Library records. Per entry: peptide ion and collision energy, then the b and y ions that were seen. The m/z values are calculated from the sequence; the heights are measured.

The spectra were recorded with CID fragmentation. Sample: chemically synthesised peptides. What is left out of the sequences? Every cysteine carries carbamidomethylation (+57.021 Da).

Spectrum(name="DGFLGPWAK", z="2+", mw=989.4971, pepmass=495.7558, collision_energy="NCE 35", mz=[558.303, 671.388, 320.124, 433.208, 409.732, 501.282, 844.399, 818.456, 147.113, 173.056, 218.150, 438.242, 773.362], relInt=[1.000, 0.690, 0.550, 0.390, 0.130, 0.100, 0.040, 0.030, 0.020, 0.020, 0.020, 0.020, 0.020], ion=["y5", "y6", "b3", "b4", "y7^2+", "y4", "b8", "y7", "y1", "b2", "y2", "y8^2+", "b7"])

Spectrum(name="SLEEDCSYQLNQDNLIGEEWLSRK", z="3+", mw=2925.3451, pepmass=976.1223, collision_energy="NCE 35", mz=[851.431, 1299.100, 1234.579, 907.973, 1097.050, 1363.622, 1177.066, 1053.534, 503.330, 794.410, 730.381, 1225.504, 672.867, 559.304, 1004.516, 689.409, 574.235, 1112.420, 821.298, 615.846, 734.266, 818.452, 1344.727, 330.166, 459.209, 947.495, 1922.844, 390.246, 409.730, 1117.600, 1339.547, 1467.606, 474.251, 984.362, 1390.627, 1582.633], relInt=[1.000, 0.910, 0.880, 0.850, 0.730, 0.730, 0.650, 0.540, 0.350, 0.240, 0.190, 0.160, 0.140, 0.130, 0.110, 0.090, 0.070, 0.070, 0.060, 0.050, 0.050, 0.050, 0.050, 0.040, 0.040, 0.040, 0.040, 0.030, 0.030, 0.030, 0.030, 0.030, 0.020, 0.020, 0.020, 0.020], ion=["y14^2+", "y21^2+", "y20^2+", "y15^2+", "y18^2+", "y22^2+", "y19^2+", "y17^2+", "y4", "y13^2+", "y12^2+", "b10", "y11^2+", "y9^2+", "y8", "y5", "b5", "b9", "b7", "y10^2+", "b6", "y6", "y11", "b3", "b4", "y7", "b16", "y3", "y6^2+", "y9", "b11", "b12", "y7^2+", "b8", "b23^2+", "b13"])

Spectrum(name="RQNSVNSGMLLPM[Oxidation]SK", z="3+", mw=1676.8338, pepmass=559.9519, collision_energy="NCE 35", mz=[600.811, 478.233, 544.269, 591.317, 704.401, 487.727, 547.273, 974.447, 585.310, 843.407, 352.704, 418.224, 446.735, 835.442, 393.696, 422.207, 490.251, 699.353, 722.855, 766.371, 892.463, 381.180, 486.242, 786.385, 1087.531, 1093.538, 243.625, 293.159, 296.162, 979.495], relInt=[1.000, 0.810, 0.640, 0.550, 0.280, 0.180, 0.090, 0.080, 0.070, 0.060, 0.050, 0.040, 0.040, 0.040, 0.030, 0.030, 0.030, 0.030, 0.030, 0.030, 0.030, 0.020, 0.020, 0.020, 0.020, 0.020, 0.010, 0.010, 0.010, 0.010], ion=["b11^2+", "y4", "b10^2+", "y5", "y6", "b9^2+", "y10^2+", "b9", "b5", "b8", "y6^2+", "y7^2+", "y8^2+", "y7", "b7^2+", "b8^2+", "y9^2+", "b6", "b13^2+", "b14^2+", "y8", "y3", "b4", "b7", "b10", "y10", "b4^2+", "b5^2+", "y5^2+", "y9"])

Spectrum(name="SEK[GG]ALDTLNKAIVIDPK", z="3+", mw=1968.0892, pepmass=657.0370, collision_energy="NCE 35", mz=[863.473, 244.166, 699.883, 805.959, 755.466, 571.345, 749.417, 607.822, 755.946, 643.341, 877.015, 684.429, 499.306, 758.368, 972.500, 472.277, 606.372, 459.220, 859.416, 555.848, 359.193, 530.257, 543.775, 486.753, 997.604, 720.427, 1214.638, 911.999, 941.536, 217.082, 342.718, 430.211, 442.284, 883.561, 1285.675, 1398.759, 1086.543, 1110.688], relInt=[1.000, 0.550, 0.530, 0.520, 0.460, 0.430, 0.390, 0.380, 0.370, 0.360, 0.330, 0.250, 0.190, 0.180, 0.180, 0.150, 0.150, 0.130, 0.100, 0.090, 0.070, 0.070, 0.070, 0.060, 0.060, 0.050, 0.050, 0.030, 0.030, 0.020, 0.020, 0.020, 0.020, 0.020, 0.020, 0.020, 0.010, 0.010], ion=["b15^2+", "y2", "b12^2+", "b14^2+", "y7", "y5", "b13^2+", "b10^2+", "y14^2+", "b5", "y15^2+", "y6", "y9^2+", "b6", "b8", "y4", "y11^2+", "b3", "b7", "y10^2+", "y3", "b4", "b9^2+", "b8^2+", "y9", "y13^2+", "b10", "b16^2+", "y16^2+", "b2", "y6^2+", "b7^2+", "y8^2+", "y8", "b11", "b12", "b9", "y10"])

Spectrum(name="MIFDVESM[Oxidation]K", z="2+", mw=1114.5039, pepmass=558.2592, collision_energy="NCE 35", mz=[871.387, 245.132, 724.318, 510.223, 436.197, 381.180, 609.291, 392.200, 507.227, 606.296, 492.739, 735.338, 984.471, 969.406, 294.148, 822.370], relInt=[1.000, 0.270, 0.190, 0.140, 0.110, 0.080, 0.080, 0.070, 0.060, 0.060, 0.050, 0.050, 0.050, 0.020, 0.010, 0.010], ion=["y7", "b2", "y6", "y4", "y7^2+", "y3", "y5", "b3", "b4", "b5", "y8^2+", "b6", "y8", "b8", "y2", "b7"])

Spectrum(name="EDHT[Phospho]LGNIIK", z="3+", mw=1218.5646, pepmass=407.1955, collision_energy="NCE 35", mz=[373.281, 147.113, 487.324, 260.197, 488.255, 544.345, 187.144, 244.166, 130.602, 329.218, 272.676, 545.768, 382.136, 367.131, 480.695, 338.621, 537.237, 245.077, 282.078, 424.153, 419.725, 657.429, 563.150, 733.255, 847.298, 960.382], relInt=[1.000, 0.938, 0.938, 0.866, 0.402, 0.351, 0.340, 0.330, 0.309, 0.216, 0.186, 0.175, 0.144, 0.103, 0.103, 0.093, 0.093, 0.052, 0.052, 0.052, 0.031, 0.031, 0.021, 0.021, 0.010, 0.010], ion=["y3", "y1", "y4", "y2", "y8^2+", "y5", "y3^2+", "y4^2+", "y2^2+", "y6^2+", "y5^2+", "y9^2+", "b3", "b6^2+", "b8^2+", "b5^2+", "b9^2+", "b2", "b4^2+", "b7^2+", "y7^2+", "y6", "b4", "b6", "b7", "b8"])

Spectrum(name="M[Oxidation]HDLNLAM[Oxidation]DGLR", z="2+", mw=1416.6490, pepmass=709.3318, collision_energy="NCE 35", mz=[1133.562, 678.324, 905.451, 1018.535, 345.224, 791.408, 635.814, 740.340, 1073.439, 400.129, 627.255, 285.102, 513.213, 607.287, 811.377, 460.251, 622.276, 958.412, 1270.621, 1243.545, 565.734], relInt=[1.000, 0.793, 0.689, 0.552, 0.483, 0.414, 0.345, 0.345, 0.345, 0.310, 0.310, 0.276, 0.276, 0.276, 0.172, 0.138, 0.103, 0.103, 0.103, 0.069, 0.034], ion=["y10", "y6", "y8", "y9", "y3", "y7", "y11^2+", "b6", "b9", "b3", "b5", "b2", "b4", "y5", "b7", "y4", "b11^2+", "b8", "y11", "b11", "b10^2+"])

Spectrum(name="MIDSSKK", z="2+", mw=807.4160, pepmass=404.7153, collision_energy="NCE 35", mz=[564.299, 677.383, 245.132, 449.272, 360.159, 662.318, 147.113, 339.195, 362.240, 331.663, 534.223, 282.653], relInt=[1.000, 0.230, 0.170, 0.100, 0.070, 0.050, 0.040, 0.040, 0.040, 0.030, 0.020, 0.010], ion=["y5", "y6", "b2", "y4", "b3", "b6", "y1", "y6^2+", "y3", "b6^2+", "b5", "y5^2+"])

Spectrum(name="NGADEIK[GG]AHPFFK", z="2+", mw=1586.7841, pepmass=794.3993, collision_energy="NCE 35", mz=[538.302, 737.378, 1050.496, 988.536, 746.398, 673.349, 675.361, 551.314, 913.437, 1101.620, 842.400, 600.262, 441.250, 294.181, 243.109, 708.867, 525.752, 1345.690, 487.178, 358.136, 721.347, 1230.663, 615.835, 1294.617, 457.222, 1441.686, 574.278], relInt=[1.000, 0.720, 0.550, 0.530, 0.370, 0.330, 0.320, 0.300, 0.250, 0.250, 0.230, 0.210, 0.180, 0.160, 0.150, 0.130, 0.110, 0.110, 0.100, 0.090, 0.090, 0.090, 0.080, 0.060, 0.050, 0.050, 0.010], ion=["y4", "y12^2+", "b9", "y7", "y6", "y10^2+", "y5", "y8^2+", "b8", "y8", "b7", "b6", "y3", "y2", "b3", "y11^2+", "b9^2+", "y10", "b5", "b4", "b12^2+", "y9", "y9^2+", "b11", "b8^2+", "b12", "b10^2+"])

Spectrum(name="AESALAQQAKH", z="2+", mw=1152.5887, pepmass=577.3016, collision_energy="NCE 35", mz=[477.262, 682.363, 870.432, 795.447, 611.326, 998.527, 483.267, 541.783, 472.240, 433.746, 953.516, 671.336, 543.277, 799.394, 355.209, 359.156, 499.767, 398.227, 866.484, 288.119, 201.087, 341.685, 284.172], relInt=[1.000, 0.630, 0.320, 0.280, 0.260, 0.250, 0.180, 0.180, 0.160, 0.140, 0.120, 0.100, 0.090, 0.090, 0.080, 0.080, 0.080, 0.070, 0.070, 0.060, 0.050, 0.050, 0.040], ion=["y9^2+", "y6", "b9", "y7", "y5", "b10", "y4", "y10^2+", "b5", "y8^2+", "y9", "b7", "b6", "b8", "y3", "b4", "b10^2+", "y7^2+", "y8", "b3", "b2", "y6^2+", "y2"])

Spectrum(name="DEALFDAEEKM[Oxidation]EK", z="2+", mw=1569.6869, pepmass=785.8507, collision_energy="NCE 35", mz=[1142.503, 995.435, 663.816, 880.408, 728.337, 316.114, 245.077, 571.755, 628.297, 551.286, 680.328, 429.198, 809.371, 423.191, 1020.416, 1255.588, 576.266, 691.293, 1424.589, 891.373, 762.330, 498.221, 1326.625, 440.708, 1295.546, 1148.511, 276.155, 405.189, 712.798], relInt=[1.000, 0.820, 0.780, 0.700, 0.610, 0.580, 0.290, 0.290, 0.290, 0.270, 0.270, 0.230, 0.200, 0.160, 0.150, 0.130, 0.110, 0.110, 0.100, 0.090, 0.060, 0.050, 0.050, 0.040, 0.040, 0.030, 0.020, 0.020, 0.020], ion=["y9", "y8", "y11^2+", "y7", "y12^2+", "b3", "b2", "y9^2+", "y10^2+", "y4", "y5", "b4", "y6", "y3", "b9", "y10", "b5", "b6", "b12", "b8", "b7", "y8^2+", "y11", "y7^2+", "b11", "b10", "y2", "y6^2+", "b12^2+"])